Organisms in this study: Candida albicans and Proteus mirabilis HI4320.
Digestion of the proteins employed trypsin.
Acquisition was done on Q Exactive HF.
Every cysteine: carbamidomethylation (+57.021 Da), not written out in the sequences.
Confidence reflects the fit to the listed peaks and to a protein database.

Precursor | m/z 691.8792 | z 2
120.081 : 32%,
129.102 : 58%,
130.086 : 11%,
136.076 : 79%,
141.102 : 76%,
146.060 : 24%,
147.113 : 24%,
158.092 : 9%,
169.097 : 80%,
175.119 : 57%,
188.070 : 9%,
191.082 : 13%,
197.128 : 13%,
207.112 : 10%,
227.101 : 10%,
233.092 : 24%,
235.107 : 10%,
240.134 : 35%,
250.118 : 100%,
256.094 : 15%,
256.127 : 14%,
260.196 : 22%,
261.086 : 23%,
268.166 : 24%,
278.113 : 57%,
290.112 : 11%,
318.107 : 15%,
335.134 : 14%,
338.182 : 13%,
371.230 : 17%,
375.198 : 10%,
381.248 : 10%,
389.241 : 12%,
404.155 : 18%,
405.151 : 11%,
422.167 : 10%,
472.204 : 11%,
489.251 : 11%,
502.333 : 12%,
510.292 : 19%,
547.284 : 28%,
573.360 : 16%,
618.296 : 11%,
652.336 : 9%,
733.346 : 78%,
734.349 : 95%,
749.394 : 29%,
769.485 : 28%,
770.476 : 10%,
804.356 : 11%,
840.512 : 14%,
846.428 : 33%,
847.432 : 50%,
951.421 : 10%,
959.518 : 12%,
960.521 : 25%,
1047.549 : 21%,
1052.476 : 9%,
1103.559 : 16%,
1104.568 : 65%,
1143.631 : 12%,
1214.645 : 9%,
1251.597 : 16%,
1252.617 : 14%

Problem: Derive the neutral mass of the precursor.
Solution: Neutral mass = 2 × (m/z − 1.00728) = 1381.744 Da.

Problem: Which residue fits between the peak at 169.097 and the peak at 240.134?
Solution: The two peaks differ by 71.037; this matches alanine (A), residue mass 71.037.

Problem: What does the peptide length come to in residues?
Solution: A total of 14 residues.

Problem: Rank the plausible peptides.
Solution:
1. APASTDAPVAIEIK - 0.99

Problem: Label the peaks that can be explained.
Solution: 129.102 (y1-H2O), 130.086 (y1-NH3), 141.102 (a2), 147.113 (y1), 169.097 (b2), 240.134 (b3), 256.127 (internal-PAS), 260.196 (y2), 268.166 (internal-APV), 371.230 (y3-H2O), 381.248 (internal-PVAI), 389.241 (y3), 472.204 (internal-PASTD), 502.333 (y4), 510.292 (internal-PVAIE), 573.360 (y5), 769.485 (y7), 840.512 (y8), 1143.631 (y11), 1214.645 (y12)
Probably co-isolated: NYGSLIGEATAER, 2+, precursor 690.84. Ions: 175.119 (y1), 278.113 (b2), 335.134 (b3), 375.198 (y3), 422.167 (b4), 547.284 (y5), 733.346 (y7), 846.428 (y8), 959.518 (y9)